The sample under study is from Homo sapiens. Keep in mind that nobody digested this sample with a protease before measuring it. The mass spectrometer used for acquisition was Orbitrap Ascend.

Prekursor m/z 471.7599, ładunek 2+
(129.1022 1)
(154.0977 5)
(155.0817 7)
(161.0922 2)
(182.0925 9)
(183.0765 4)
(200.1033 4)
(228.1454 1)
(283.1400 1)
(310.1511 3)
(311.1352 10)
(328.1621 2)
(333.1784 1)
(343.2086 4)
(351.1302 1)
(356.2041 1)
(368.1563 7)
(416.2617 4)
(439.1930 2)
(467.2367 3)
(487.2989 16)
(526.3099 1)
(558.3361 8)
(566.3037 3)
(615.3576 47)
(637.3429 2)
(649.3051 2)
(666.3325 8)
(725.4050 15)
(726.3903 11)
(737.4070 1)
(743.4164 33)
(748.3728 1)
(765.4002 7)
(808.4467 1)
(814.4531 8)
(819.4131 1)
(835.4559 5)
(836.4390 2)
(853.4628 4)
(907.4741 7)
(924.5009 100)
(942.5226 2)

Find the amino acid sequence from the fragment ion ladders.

Precursor neutral mass is 941.505 Da (m/z 471.7599, charge state 2+).

Starting from water plus a proton (19.018), the y series reads from the C-terminus:
y2 161.0922: +142.0744 = a gap consistent with A + A
y4 416.2617: +255.1695 = a gap that may be R + V (this step gives no order)
y5 487.2989: +71.0372 = A
y6 558.3361: +71.0372 = A
y7 615.3576: +57.0215 = G
y8 743.4164: +128.0588 = Q
y9 814.4531: +71.0367 = A
Step from the last y ion to MH+: 128.06 = Q

The b-ion series, read from the N-terminus, with a start of 1.007 (one proton):
b2 200.1033: +199.0960 = a gap that may be A + Q (this step gives no order)
b3 328.1621: +128.0588 = Q
b(n) 853.4628: +525.3007 = residues not identified by this step
Remaining mass between the last b ion and MH+ - H2O: 71.04 = A

Given the precursor mass, the b ion at 853.4628 and the y ion at 161.0922 break bonds that are 71.04 apart: A

Reading, N- to C-terminus: QAQGAA[gap 255.1695]AA (unresolved stretches are given as masses).

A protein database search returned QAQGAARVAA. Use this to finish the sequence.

Gap 255.1695 -> RV (255.170)
The whole peptide comes to 941.504 Da, against 941.505 measured.

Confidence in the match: very strong, 99%
Assignments:
161.0922  y2
416.2617  y4
487.2989  y5
558.3361  y6
615.3576  y7
743.4164  y8
814.4531  y9
200.1033  b2
328.1621  b3
853.4628  b9
726.3903  y8-NH3
182.0925  b2-H2O
183.0765  b2-NH3
310.1511  b3-H2O
311.1352  b3-NH3
368.1563  b4-NH3
439.1930  b5-NH3
666.3325  b7-NH3
333.1784  b7-H2O 2+
765.4002  b8-NH3
835.4559  b9-H2O
836.4390  b9-NH3
228.1454  internal AR
356.2041  internal GAAR